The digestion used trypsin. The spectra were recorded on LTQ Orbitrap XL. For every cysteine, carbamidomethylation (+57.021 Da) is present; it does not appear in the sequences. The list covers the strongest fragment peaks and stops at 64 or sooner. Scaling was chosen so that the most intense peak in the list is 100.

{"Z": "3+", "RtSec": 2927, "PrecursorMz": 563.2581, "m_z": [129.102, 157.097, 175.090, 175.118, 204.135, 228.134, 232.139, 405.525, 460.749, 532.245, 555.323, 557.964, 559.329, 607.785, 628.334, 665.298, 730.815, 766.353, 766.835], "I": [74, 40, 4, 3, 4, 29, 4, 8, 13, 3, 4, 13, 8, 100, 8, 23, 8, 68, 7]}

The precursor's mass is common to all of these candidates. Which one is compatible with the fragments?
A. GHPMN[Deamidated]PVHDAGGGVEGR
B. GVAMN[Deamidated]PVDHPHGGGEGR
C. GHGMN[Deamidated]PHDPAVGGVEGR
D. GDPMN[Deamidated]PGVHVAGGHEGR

B, that is, GVAMN[Deamidated]PVDHPHGGGEGR. b and y ion matches: 2 for A, 9 for B, 2 for C and 2 for D.

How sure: almost certain
Annotated peaks: 129.102 a2, 157.097 b2, 175.118 y1, 228.134 b3, 232.139 y2, 532.245 y6, 607.785 y12²⁺, 665.298 y13²⁺, 730.815 y14²⁺, 766.353 y8